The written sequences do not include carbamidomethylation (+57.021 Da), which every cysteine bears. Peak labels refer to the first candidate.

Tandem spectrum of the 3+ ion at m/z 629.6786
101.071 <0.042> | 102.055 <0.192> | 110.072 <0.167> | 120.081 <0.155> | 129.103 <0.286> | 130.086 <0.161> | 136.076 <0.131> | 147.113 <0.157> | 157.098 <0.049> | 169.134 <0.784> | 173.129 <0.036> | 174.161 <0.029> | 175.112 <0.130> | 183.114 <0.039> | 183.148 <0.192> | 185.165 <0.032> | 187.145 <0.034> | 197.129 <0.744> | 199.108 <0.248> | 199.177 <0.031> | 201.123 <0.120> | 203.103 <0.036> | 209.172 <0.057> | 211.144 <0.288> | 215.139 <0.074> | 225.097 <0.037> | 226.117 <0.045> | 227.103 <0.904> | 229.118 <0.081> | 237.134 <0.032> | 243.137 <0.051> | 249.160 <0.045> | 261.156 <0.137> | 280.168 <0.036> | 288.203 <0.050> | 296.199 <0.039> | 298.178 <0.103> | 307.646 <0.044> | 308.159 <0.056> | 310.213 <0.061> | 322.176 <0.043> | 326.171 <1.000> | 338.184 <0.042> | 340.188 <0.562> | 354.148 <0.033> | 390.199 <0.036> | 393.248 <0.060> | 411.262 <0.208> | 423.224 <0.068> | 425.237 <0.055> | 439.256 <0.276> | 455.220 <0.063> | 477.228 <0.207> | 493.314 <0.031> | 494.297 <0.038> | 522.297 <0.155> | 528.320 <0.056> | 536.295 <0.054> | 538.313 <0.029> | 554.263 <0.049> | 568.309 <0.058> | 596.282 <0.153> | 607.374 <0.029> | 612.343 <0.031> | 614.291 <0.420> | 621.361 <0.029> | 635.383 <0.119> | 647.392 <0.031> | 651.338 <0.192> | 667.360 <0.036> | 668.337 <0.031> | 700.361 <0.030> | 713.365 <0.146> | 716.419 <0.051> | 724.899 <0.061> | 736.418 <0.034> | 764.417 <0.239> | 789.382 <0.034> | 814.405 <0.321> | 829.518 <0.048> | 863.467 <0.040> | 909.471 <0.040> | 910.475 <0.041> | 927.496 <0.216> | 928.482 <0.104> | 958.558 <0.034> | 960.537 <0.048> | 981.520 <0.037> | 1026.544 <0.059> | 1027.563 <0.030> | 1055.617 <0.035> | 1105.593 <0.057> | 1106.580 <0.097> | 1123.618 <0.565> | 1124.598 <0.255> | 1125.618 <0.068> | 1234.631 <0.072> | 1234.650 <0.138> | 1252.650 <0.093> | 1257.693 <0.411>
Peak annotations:
147.11 y(1)
261.16 y(2)
390.20 y(3)
477.23 y(4)
614.29 y(5)
307.65 y(5) 2+
713.37 y(6)
814.41 y(7)
927.50 y(8)
1026.54 y(9)
1123.62 y(10)
1252.65 y(11)
724.90 y(13) 2+
211.14 b(2)
340.19 b(3)
439.26 b(4)
635.38 b(6)
764.42 b(7)
960.54 b(9)
129.10 y(1)-H2O
130.09 y(1)-NH3
596.28 y(5)-H2O
909.47 y(8)-H2O
910.48 y(8)-NH3
1105.59 y(10)-H2O
1106.58 y(10)-NH3
1234.65 y(11)-H2O
667.36 y(12)-H2O 2+
322.18 b(3)-H2O
1055.62 b(10)-H2O
183.15 a(2)
411.26 a(4)
296.20 int(VPV)
308.16 int(PEV-H2O)
310.21 int(PVL)
326.17 int(PEV)
338.18 int(TVH)
423.22 int(PEVP)
425.24 int(EVPV)
647.39 int(PVLTVH)
651.34 int(PEVPVE)
102.06 immonium E
110.07 immonium H
What it could be:
  LPEVPVEPVLTVHSENK [0.99]
Modifications: none
Theoretical neutral mass: 1886.0149 Da
Cleavages seen: 14 of 16
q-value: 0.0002
Protein: Pinin (Pnn, D3ZAY8)
Position in protein: 549-565
Neutral mass: 1886.014 Da

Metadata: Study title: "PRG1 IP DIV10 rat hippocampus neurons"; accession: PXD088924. The sample was sourced from Rattus norvegicus. Recorded for this sample: material: primary hippocampal neurons, immunoprecipitate; time: 10 days in vitro. The sample was digested using trypsin. The data come from Q Exactive HF-X. Fragments with a clear isotope pattern were recalculated as singly charged ions.